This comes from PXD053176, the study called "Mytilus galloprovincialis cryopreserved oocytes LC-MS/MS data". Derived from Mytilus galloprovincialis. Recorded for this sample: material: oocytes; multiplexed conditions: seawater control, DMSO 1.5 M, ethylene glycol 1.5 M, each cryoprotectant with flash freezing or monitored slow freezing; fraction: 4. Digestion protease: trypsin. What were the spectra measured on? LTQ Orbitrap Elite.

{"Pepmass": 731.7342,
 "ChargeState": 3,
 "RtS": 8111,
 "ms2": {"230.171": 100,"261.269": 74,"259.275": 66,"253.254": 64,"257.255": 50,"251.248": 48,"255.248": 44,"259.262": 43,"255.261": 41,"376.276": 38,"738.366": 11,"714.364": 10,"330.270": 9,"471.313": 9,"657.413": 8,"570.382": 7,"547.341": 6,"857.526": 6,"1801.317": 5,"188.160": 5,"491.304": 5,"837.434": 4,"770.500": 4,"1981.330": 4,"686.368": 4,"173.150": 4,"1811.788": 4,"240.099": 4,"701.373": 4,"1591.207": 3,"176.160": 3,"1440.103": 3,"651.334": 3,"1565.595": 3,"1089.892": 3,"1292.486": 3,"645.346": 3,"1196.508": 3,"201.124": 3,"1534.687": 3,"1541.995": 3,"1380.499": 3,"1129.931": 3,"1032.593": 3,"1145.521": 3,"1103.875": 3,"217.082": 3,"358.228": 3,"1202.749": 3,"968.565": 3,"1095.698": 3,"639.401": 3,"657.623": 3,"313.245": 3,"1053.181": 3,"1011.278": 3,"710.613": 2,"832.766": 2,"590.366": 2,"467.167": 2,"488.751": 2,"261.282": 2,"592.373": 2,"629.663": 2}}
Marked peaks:
376.276	y1
491.304	y2
651.334	y3
738.366	y4
837.434	y5
358.228	b1
471.313	b2
570.382	b3
657.413	b4
770.500	b5
857.526	b6
639.401	b4-H2O
968.565	b7-H2O
230.171	intact tag
Peptide matches:
1. [TMT6plex]-QLVSLSEQELVSC[Carbamidomethyl]DK[TMT6plex] - 90%
Precursor error: +2.0 ppm | Bond coverage: 11 of 14 | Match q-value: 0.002 | Protein match: Cathepsin F (MGAL_10B019007, A0A8B6GN74) | Residues: 460-474 | Residues the ladder does not order: E7-L10